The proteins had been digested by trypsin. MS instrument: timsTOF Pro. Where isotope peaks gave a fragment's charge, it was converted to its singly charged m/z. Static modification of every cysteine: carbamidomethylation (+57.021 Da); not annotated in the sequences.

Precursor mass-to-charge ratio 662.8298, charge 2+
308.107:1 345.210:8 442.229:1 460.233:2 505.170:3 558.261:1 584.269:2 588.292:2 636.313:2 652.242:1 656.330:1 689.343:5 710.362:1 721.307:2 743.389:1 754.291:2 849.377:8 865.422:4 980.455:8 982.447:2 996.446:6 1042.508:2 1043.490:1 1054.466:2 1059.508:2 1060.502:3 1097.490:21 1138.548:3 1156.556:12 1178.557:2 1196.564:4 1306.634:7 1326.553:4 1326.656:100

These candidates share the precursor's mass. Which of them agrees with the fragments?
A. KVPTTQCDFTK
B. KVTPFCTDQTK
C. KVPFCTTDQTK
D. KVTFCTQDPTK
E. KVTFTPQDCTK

Answer: D

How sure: 99%
Matched peaks: 345.210 y3; 460.233 y4; 588.292 y5; 689.343 y6; 849.377 y7; 996.446 y8; 1097.490 y9; 1196.564 y10; 636.313 b5; 865.422 b7; 980.455 b8; 1178.557 b10; 442.229 y4-18; 1059.508 b9-18; 505.170 int. CTQD